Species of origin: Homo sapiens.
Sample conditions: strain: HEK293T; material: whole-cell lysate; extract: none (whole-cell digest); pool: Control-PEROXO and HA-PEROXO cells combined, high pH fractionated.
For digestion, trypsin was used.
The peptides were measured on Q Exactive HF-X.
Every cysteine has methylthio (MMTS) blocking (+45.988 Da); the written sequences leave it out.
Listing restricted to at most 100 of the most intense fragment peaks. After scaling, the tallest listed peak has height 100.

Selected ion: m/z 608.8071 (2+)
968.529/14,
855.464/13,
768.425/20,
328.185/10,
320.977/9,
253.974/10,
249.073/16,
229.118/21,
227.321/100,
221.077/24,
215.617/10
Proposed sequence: CVLSGPPQLEK
Reliability: highly likely, 90%
Elemental formula: C52H89N13O16S2; Calculated monoisotopic mass: 1215.5992 Da; Explained intensity: 36%; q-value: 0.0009; Protein's organism: Homo sapiens; Order not fixed by the main ion series: C1-V2, G5-K11
Peaks accounted for: 221.077 -> a2 | 249.073 -> b2 | 768.425 -> y7 | 855.464 -> y8 | 968.529 -> y9